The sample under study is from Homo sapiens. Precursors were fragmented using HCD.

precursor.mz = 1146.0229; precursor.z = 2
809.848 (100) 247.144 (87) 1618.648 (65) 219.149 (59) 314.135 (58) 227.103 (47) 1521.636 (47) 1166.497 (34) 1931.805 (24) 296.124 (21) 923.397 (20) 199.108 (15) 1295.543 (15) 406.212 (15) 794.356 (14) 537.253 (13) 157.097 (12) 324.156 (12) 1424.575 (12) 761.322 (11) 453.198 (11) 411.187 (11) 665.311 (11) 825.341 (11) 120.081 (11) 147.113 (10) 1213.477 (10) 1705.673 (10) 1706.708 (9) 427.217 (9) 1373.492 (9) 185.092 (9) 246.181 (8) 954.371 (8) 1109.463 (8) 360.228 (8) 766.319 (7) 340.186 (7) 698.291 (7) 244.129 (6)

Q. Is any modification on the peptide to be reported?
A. Yes; carbamidomethylation on C17.

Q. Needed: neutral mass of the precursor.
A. Subtract 1.00728 from the m/z and multiply the result by 2: 2290.031 Da.

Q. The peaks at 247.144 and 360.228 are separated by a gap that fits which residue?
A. Peak-to-peak difference 113.084; matches leucine or isoleucine (L/I), residue mass 113.084.

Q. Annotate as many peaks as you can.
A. 147.11 is y1, 246.18 is y2, 406.21 is y3, 537.25 is y4, 665.31 is y5, 794.36 is y6, 923.40 is y7, 1166.50 is y9, 1295.54 is y10, 1424.58 is y11, 1521.64 is y12, 761.32 is y12²⁺, 809.85 is y13²⁺, 1931.81 is y16, 247.14 is b2, 360.23 is b3, 219.15 is a2, 157.10 is internal SP-CO, 185.09 is internal SP, 199.11 is internal PE-CO, 227.10 is internal PE, 296.12 is internal PES-H2O, 314.14 is internal PES, 324.16 is internal PPE, 340.19 is internal LPE, 411.19 is internal PESP, 427.22 is internal LPES, 453.20 is internal PPEE, 120.08 is imm(F)

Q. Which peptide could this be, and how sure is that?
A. VFLPESPPEEGWEEQMC(cam)VK [almost certain, 99%]

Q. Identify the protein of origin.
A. ATP-dependent 6-phosphofructokinase, platelet type (PFKP, Q01813), residues 237 to 255.

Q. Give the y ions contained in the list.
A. y1, y2, y3, y4, y5, y6, y7, y9, y10, y11, y12, y13 and y16.